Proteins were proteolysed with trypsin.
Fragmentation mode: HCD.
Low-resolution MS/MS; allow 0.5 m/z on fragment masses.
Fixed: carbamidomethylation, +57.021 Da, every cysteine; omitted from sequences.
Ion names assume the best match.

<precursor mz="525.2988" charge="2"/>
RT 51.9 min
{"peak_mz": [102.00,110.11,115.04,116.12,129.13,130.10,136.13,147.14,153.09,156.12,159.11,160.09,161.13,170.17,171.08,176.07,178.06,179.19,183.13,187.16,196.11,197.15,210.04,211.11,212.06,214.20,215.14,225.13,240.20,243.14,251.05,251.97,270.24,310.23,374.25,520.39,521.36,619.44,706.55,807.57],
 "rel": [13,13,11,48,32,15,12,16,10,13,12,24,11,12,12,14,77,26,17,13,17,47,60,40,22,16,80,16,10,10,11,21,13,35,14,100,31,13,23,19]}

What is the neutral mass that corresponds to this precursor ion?
Take the m/z, subtract 1.00728, multiply what remains by 2, and you get 1048.583 Da.

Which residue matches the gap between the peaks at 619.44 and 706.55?
Gap of 87.11 observed, consistent with residue mass 87.03 for serine (S).

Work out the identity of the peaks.
147.14	y1
310.23	y2
520.39	y4
619.44	y5
706.55	y6
807.57	y7
243.14	b2
129.13	y1-H2O
225.13	b2-H2O
215.14	a2
136.13	Imm-Y
521.36	y4 13C

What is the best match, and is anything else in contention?
EITSVPLYK
Conf.: firm
Lower-ranked matches: none

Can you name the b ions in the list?
b2.